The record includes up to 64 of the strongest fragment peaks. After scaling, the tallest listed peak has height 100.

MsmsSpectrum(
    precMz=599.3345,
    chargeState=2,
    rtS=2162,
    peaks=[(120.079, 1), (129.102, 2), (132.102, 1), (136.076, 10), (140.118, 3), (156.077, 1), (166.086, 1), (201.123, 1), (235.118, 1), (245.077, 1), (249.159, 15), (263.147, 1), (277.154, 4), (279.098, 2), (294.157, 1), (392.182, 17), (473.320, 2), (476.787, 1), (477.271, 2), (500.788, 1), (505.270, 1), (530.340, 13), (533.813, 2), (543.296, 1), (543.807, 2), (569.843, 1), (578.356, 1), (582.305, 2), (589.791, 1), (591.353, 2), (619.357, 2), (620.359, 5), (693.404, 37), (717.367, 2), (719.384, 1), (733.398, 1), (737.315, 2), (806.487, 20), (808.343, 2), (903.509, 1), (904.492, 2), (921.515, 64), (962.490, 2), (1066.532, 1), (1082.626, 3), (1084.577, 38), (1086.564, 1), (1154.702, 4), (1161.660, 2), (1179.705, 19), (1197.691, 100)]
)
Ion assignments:
- 132.10: y1 +L
- 473.32: y4 +KRG
- 530.34: y5 +G
- 693.40: y6 +Y
- 806.49: y7 +I
- 921.52: y8 +D
- 1084.58: y9 +Y
- 277.15: b2 +IY
- 392.18: b3 +D
- 505.27: b4 +I
- 903.51: y8-18
- 904.49: y8-17
- 249.16: a2
- 477.27: a4
- 279.10: int(YD)
- 136.08: Y immonium
Sequences that fit:
1. IYDIYGKRGL, probability 99%
Mods: none
Monoisotopic mass: 1196.6554 Da
Error: -0.8 ppm
Backbone bonds with an ion: 7 of 9
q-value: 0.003
Measured neutral mass: 1196.654 Da
Stretches of unproven order: K7-G9

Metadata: The sample under study is from Homo sapiens. Recorded for this sample: strain: C1R.B*07:02; material: B-lymphoblastoid cells; genotype: transfected with HLA-B*07:02; treatment: uninfected; extract: HLA class I peptides immunopurified with W6/32 antibody; fraction: pool 7. There was no protease digestion in this experiment. Mass spectrometer used: Q Exactive.